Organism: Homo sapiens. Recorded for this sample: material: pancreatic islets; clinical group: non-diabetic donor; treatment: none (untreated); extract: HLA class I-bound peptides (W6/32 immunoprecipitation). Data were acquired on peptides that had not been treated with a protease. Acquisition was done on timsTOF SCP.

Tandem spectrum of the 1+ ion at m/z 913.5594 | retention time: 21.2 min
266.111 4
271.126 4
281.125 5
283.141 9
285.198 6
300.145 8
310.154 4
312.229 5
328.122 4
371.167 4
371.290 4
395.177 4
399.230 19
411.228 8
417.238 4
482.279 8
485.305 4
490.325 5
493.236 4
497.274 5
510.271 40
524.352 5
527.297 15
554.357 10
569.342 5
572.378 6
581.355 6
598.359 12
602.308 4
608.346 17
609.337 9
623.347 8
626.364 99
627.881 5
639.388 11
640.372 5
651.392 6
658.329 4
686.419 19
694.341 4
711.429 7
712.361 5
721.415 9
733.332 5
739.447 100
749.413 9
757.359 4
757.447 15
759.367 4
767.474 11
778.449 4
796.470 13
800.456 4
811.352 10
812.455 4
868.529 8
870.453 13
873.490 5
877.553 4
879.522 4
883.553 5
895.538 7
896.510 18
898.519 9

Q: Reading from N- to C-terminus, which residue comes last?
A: Valine (V).

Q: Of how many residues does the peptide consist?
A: A total of 9 residues.

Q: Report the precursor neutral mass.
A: 912.552 Da [(m/z − 1.00728) × 1].

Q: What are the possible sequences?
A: VQNGKVIGV
Confidence in the match: 98%

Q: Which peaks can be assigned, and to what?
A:
- y6, 572.378
- y7, 686.419
- b5, 527.297
- b6, 626.364
- b7, 739.447
- b8, 796.470
- b5-NH3, 510.271
- b6-NH3, 609.337
- precursor-H2O, 895.538
- internal-GKV, 285.198
- internal-NGKV, 399.230

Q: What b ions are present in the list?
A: b5, b6, b7 and b8.

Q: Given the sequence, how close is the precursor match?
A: Error in ppm: +14.1 (calculated m/z 913.5465).

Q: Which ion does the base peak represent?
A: The peak at m/z 739.447 is b7: the first 7 residues (VQNGKVI), charge 1+.

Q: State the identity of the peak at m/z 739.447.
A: The ion observed at m/z 739.447 is b7. It represents the first 7 residues (VQNGKVI), charge 1+.